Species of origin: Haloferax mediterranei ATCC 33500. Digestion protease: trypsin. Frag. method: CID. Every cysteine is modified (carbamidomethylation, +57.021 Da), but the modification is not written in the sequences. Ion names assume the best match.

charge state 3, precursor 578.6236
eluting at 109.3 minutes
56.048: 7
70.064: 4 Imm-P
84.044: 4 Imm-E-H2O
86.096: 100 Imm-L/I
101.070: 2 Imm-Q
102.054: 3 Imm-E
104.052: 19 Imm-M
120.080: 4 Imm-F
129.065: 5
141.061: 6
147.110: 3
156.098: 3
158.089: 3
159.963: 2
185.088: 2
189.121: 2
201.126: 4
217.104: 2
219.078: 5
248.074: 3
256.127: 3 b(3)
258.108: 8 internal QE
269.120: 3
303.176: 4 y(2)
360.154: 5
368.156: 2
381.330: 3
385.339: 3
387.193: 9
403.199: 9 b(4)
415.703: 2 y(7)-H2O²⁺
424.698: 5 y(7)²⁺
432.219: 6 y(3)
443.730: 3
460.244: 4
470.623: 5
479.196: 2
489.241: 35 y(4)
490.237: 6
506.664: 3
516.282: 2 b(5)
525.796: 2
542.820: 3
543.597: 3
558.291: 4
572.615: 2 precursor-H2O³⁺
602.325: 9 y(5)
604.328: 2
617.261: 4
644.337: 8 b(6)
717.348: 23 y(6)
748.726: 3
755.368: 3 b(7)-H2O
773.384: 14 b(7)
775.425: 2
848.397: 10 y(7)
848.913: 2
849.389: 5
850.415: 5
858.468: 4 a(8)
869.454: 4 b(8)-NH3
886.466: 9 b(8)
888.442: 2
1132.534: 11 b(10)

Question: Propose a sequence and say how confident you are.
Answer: SPAFLQELMDLGEQR (prob. 0.99)

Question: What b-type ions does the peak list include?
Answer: b3, b4, b5, b6, b7, b8 and b10.